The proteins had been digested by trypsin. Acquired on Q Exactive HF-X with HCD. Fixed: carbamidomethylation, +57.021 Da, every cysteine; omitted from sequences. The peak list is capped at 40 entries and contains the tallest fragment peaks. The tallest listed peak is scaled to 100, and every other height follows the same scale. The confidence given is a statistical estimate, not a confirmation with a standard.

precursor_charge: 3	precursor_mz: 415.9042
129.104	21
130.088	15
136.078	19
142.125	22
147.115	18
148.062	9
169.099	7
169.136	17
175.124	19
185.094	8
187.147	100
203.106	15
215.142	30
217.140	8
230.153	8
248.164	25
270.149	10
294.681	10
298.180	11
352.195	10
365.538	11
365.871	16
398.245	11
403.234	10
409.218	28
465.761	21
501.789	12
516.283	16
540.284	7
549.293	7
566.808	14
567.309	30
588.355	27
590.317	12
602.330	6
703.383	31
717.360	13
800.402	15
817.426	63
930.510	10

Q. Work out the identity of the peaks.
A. [(187.147, "a2"), (817.426, "y7"), (703.383, "y6"), (215.142, "b2"), (409.218, "y7++"), (588.355, "y5"), (465.761, "y8++"), (175.124, "y1"), (516.283, "y9++"), (203.106, "TT internal"), (800.402, "y7-NH3"), (566.808, "y10++"), (298.180, "b3-H2O"), (294.681, "y5++"), (930.510, "y8"), (352.195, "y6++"), (403.234, "y3"), (185.094, "TT-H2O internal")]

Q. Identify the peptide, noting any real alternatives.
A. {"ITTINN(deam)GKLDR": "99%"}

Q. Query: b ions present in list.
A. b2.

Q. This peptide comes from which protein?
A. Leucine--tRNA ligase (leuS, A0AAW9K734, Carnobacterium maltaromaticum), residues 645 to 655 (other genes whose proteins hold it: 5).

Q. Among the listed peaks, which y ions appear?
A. y1, y3, y5, y6, y7, y8, y9 and y10.

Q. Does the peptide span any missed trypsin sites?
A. 1 missed: after K8.